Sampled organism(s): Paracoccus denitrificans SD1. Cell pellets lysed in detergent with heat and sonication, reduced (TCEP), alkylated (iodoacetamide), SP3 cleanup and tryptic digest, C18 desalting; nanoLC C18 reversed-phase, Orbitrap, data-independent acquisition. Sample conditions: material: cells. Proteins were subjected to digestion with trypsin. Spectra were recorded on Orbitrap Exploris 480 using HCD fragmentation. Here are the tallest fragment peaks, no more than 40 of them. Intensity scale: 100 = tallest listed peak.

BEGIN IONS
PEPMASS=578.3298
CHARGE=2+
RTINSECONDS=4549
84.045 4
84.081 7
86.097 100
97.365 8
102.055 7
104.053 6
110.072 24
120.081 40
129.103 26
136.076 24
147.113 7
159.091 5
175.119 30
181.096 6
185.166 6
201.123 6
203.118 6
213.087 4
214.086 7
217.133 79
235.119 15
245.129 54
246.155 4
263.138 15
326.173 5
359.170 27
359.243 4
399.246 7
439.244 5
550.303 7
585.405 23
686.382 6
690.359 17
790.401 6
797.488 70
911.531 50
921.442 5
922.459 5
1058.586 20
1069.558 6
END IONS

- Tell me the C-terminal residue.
  Arginine (R)

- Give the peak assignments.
  86.097 → imm(L/I)
120.081 → imm(F)
175.119 → y1+
213.087 → int(PD)
217.133 → a2+
245.129 → b2+
246.155 → y2+
326.173 → int(PDL)
359.170 → b3+
359.243 → y3+
399.246 → y7++
585.405 → y5+
797.488 → y7+
911.531 → y8+
1058.586 → y9+

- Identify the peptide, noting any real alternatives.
  PFNPDLLLAR
Assignment confidence: 0.99
Close rivals: none close